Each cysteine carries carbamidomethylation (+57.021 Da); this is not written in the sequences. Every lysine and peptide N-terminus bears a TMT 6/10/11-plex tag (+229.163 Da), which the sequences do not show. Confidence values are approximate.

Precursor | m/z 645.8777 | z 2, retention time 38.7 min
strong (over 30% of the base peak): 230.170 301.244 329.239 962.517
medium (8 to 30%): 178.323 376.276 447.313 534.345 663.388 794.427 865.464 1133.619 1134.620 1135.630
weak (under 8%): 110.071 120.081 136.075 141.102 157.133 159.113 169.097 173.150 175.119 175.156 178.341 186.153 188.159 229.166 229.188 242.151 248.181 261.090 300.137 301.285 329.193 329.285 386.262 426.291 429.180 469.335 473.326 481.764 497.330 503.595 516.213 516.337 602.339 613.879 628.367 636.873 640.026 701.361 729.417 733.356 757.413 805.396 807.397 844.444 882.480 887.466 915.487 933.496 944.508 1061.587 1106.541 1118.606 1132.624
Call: VPAMESAK
Reliability: very strong
Monoisotopic mass: 1289.7419 Da | Mass error: -0.8 ppm | Matched intensity: 78% | Bond coverage: 7 of 7 | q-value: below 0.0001 | Protein's organism: Homo sapiens | Neutral mass: 1289.741 Da | Order not fixed by the main ion series: none
Peaks accounted for: y1+ at 376.276, y2+ at 447.313, y3+ at 534.345, y4+ at 663.388, y5+ at 794.427, y6+ at 865.464, y7+ at 962.517, y7++ at 481.764, b1+ at 329.239, b2+ at 426.291, b3+ at 497.330, b4+ at 628.367, b5+ at 757.413, b6+ at 844.444, b7+ at 915.487, y3-H2O+ at 516.337, y7-H2O+ at 944.508, a1+ at 301.244, a3+ at 469.335, a5+ at 729.417, precursor-H2O++ at 636.873, internal PA-CO at 141.102, internal PA at 169.097, internal ME at 261.090, internal PAM at 300.137, internal PAME at 429.180, internal PAMES at 516.213, intact tag at 230.170

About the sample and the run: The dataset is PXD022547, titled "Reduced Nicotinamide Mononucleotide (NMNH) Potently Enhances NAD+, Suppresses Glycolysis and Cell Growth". Sample from Homo sapiens. Conditions of this sample: material: cultured cells. Protein cleavage by trypsin. Instrument used: Orbitrap Fusion Lumos. Fragmentation used: HCD.